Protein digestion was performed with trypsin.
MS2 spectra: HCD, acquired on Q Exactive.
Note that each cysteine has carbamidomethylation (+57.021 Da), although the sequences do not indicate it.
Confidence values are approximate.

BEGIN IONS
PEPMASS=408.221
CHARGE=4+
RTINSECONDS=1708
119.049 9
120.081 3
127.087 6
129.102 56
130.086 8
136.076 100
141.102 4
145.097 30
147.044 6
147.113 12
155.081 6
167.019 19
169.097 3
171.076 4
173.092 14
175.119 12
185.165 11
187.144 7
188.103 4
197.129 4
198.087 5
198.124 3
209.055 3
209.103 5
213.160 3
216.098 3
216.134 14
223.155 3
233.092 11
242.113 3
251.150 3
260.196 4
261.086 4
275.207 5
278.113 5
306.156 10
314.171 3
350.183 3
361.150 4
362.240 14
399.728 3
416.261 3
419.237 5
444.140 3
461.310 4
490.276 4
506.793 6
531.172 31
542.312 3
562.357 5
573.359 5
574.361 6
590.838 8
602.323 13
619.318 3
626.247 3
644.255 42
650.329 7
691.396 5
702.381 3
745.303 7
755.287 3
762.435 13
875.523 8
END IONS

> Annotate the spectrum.
m/z 147.113: y1 +K
m/z 275.207: y2 +K
m/z 362.240: y3 +S
m/z 461.310: y4 +V
m/z 562.357: y5 +T
m/z 691.396: y6 +E
m/z 762.435: y7 +A
m/z 875.523: y8 +I
m/z 506.793: y9++ +H
m/z 542.312: y10++ +A
m/z 590.838: y11++ +P
m/z 278.113: b2 +YN
m/z 129.102: y1-H2O
m/z 130.086: y1-NH3
m/z 261.086: b2-NH3
m/z 361.150: b3-H2O
m/z 306.156: PAH internal
m/z 314.171: IAE internal
m/z 490.276: PAHIA internal
m/z 619.318: PAHIAE internal
m/z 136.076: immonium Y

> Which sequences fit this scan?
YNTAPAHIAETVSKK, 99%

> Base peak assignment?
The m/z 136.076 peak is immonium Y, meaning the immonium ion of tyrosine.

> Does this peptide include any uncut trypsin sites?
Missed after K14; count 1.